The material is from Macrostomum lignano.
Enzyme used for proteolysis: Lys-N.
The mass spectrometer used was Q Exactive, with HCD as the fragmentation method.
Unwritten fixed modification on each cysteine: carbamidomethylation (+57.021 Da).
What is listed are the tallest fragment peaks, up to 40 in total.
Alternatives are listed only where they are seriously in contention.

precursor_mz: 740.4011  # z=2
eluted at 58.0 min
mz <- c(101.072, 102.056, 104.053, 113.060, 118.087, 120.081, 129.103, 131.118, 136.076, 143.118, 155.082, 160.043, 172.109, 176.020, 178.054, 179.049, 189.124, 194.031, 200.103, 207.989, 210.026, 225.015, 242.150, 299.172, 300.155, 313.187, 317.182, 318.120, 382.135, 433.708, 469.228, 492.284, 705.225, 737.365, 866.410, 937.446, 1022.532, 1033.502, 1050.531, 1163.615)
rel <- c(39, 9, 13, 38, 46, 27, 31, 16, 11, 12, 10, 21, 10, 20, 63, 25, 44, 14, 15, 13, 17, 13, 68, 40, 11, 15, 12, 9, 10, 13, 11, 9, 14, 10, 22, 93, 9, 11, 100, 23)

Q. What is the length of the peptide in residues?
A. Residue count: 13.

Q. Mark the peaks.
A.
ion	m/z
y1 +V	118.087
y2 +A	189.124
y3 +Q	317.182
b4	492.284
b6 +NM	737.365
b7 +E	866.410
b7²⁺	433.708
b8 +A	937.446
b8²⁺	469.228
b9 +I	1050.531
b10 +L	1163.615
y3-H2O	299.172
y3-NH3	300.155
b9-NH3	1033.502
a9	1022.532
internal-QA-CO	172.109
internal-QA	200.103
internal-LQ	242.150
internal-LQA	313.187
imm Q	101.072
imm E	102.056
imm M	104.053
imm Y	136.076

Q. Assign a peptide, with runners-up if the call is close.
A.
1. KSYLNMEAILQAV	firm

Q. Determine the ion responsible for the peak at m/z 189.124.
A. Ion y2 is the peak at m/z 189.124: the last 2 residues (AV), charge 1+.